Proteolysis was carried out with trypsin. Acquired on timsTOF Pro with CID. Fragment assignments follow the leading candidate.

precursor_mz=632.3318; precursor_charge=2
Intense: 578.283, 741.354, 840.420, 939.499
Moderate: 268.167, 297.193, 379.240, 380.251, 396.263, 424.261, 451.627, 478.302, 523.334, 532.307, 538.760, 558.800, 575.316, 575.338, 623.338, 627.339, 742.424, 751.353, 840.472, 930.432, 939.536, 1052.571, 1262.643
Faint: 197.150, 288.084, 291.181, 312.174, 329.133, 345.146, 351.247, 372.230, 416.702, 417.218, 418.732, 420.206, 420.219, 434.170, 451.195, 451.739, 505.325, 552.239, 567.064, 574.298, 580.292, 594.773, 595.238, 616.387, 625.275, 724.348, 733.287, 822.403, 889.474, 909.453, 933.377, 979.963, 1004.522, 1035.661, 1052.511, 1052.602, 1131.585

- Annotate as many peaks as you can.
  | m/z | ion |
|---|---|
| 420.206 | y4 |
| 578.283 | y6 +GT |
| 741.354 | y7 +Y |
| 840.420 | y8 +V |
| 939.499 | y9 +V |
| 1052.571 | y10 +L |
| 575.316 | y11(2+) +P |
| 424.261 | b4 |
| 523.334 | b5 +V |
| 822.403 | y8-H2O |
| 505.325 | b5-H2O |
| 297.193 | a3 |
| 396.263 | a4 |
| 623.338 | prec-H2O(2+) |
| 345.146 | int. GTEG |

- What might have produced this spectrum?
  [Carbamidomethyl]-GPLVVYGTEGSK
Match probability: 85%
Other candidates: anything else, probability 15%

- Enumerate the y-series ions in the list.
  y4, y6, y7, y8, y9, y10 and y11.